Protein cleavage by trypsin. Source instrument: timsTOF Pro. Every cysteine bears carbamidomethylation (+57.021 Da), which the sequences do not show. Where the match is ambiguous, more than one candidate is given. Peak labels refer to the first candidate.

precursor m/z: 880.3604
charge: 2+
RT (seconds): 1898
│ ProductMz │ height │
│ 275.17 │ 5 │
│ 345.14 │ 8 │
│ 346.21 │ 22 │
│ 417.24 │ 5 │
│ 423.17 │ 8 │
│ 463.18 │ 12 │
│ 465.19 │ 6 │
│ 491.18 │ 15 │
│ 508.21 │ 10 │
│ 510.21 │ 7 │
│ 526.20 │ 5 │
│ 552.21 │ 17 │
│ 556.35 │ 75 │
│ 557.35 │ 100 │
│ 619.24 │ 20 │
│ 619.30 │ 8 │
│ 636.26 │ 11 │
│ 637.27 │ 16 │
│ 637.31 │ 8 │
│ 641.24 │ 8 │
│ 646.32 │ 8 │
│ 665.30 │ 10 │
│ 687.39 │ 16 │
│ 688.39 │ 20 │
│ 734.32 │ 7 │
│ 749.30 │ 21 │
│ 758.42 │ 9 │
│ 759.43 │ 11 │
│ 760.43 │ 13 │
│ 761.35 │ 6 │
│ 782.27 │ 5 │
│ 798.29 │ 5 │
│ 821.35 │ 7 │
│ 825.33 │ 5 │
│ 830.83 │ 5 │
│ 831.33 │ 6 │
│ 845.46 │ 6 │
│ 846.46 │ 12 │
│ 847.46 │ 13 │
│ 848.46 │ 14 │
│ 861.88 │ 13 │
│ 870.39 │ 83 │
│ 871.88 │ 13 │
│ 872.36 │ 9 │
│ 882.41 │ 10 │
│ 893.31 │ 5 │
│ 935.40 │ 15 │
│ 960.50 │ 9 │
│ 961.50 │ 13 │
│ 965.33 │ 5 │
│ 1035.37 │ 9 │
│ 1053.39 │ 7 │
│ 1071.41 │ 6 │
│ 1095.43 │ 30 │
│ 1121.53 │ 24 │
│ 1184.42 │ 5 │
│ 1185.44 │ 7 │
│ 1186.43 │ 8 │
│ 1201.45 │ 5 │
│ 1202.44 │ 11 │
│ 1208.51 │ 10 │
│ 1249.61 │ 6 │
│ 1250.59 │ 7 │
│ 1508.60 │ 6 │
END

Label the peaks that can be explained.
| m/z | ion |
|---|---|
| 423.17 | b3 |
| 552.21 | b4 |
| 619.30 | y5 |
| 637.31 | a5 |
| 665.30 | b5 |
| 734.32 | y6 |
| 749.30 | y12²⁺ |
| 821.35 | y7 |
| 825.33 | b6 |
| 830.83 | y13²⁺ |
| 831.33 | y13²⁺ 13C |
| 935.40 | y8 |
| 1095.43 | y9 |
| 1208.51 | y10 |

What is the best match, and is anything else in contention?
VYCEICNSDVDEEK
Chance of being right: 99%